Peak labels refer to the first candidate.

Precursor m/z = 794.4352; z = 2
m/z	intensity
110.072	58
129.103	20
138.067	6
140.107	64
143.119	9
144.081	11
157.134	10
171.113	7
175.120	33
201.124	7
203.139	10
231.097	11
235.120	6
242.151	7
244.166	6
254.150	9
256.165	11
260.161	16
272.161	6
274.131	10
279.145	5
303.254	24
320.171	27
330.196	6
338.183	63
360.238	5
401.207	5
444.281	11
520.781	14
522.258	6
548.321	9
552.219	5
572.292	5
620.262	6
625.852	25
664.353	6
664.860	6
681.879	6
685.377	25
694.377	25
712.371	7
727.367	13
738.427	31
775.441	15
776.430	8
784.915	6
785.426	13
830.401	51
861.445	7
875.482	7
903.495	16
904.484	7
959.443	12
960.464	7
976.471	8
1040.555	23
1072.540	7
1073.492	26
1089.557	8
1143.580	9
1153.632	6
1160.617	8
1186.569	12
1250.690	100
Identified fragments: y1 +R = 175.12, y7 = 775.44, y8 +Q = 903.50, y9 +H = 1040.56, y9^2 = 520.78, y10 +I = 1153.63, y11 +P = 1250.69, y11^2 = 625.85, y12^2 +H = 694.38, b2 +SL = 201.12, b3 +H = 338.18, b5 +PI = 548.32, b6 +H = 685.38, b3-H2O = 320.17, precursor-H2O^2 = 785.43, GI-CO internal = 143.12, GI internal = 171.11, TE internal = 231.10, HP internal = 235.12, GIT-H2O internal = 254.15, GIT internal = 272.16, GITE internal = 401.21, Imm-H = 110.07
Suggested sequence: SLHPIHQGITELSR
Estimated confidence: 99%
Modifications: none | Precursor mass error: +1.9 ppm | Intensity explained: 51% | Bonds covered: 7 of 13 | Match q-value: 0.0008 | Protein match: Kinetochore-associated protein DSN1 homolog (DSN1, Q9H410) | Species: Homo sapiens | Residues whose order the peaks leave open: S1-L2, G8-S13

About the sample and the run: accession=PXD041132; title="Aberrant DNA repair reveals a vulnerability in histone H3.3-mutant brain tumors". Taxon: Homo sapiens. Conditions of this sample: strain: U2OS; material: cells (histone gel bands from total extract). The protease here was trypsin. The instrument in this experiment was Q Exactive HF; ions were fragmented by HCD.